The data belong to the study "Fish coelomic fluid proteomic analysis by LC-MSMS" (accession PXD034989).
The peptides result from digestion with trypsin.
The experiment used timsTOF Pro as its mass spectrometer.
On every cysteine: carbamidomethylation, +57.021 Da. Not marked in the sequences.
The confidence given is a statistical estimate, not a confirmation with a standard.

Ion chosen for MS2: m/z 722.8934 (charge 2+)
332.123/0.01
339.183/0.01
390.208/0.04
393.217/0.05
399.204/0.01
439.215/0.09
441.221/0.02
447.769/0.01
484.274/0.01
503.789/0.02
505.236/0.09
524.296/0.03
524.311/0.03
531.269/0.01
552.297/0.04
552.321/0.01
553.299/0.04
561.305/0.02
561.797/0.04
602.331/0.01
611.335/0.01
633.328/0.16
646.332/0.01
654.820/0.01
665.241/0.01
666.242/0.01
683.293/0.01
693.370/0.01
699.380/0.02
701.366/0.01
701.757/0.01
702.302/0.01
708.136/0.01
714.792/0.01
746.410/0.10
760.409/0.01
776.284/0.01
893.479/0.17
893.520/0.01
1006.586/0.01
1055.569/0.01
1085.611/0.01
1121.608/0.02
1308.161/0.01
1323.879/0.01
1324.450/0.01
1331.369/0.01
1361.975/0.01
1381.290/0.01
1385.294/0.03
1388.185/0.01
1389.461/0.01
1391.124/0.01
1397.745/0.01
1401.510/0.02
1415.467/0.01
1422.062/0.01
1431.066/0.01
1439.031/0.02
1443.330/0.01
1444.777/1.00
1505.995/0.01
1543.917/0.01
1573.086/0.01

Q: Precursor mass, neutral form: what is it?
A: Neutral mass = 2 × (m/z − 1.00728) = 1443.772 Da.

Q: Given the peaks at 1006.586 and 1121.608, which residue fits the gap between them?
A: gap=115.022; residue=aspartate (D); residue mass=115.027

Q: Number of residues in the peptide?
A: The peptide has 13 residues.

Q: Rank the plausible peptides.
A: [Gln->pyro-Glu]-QLVDIFIKDGASR
Certainty: 0.99
Runners-up: nothing close

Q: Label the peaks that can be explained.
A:
390.21 → y4
505.24 → y5
633.33 → y6
746.41 → y7
893.48 → y8
1006.59 → y9
503.79 → y9++
1121.61 → y10
561.31 → y10++
439.22 → b4
552.30 → b5
699.38 → b6
1055.57 → b9
602.33 → y11-NH3++
1444.78 → p

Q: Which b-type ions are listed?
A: b4, b5, b6 and b9.

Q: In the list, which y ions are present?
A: y4, y5, y6, y7, y8, y9 and y10.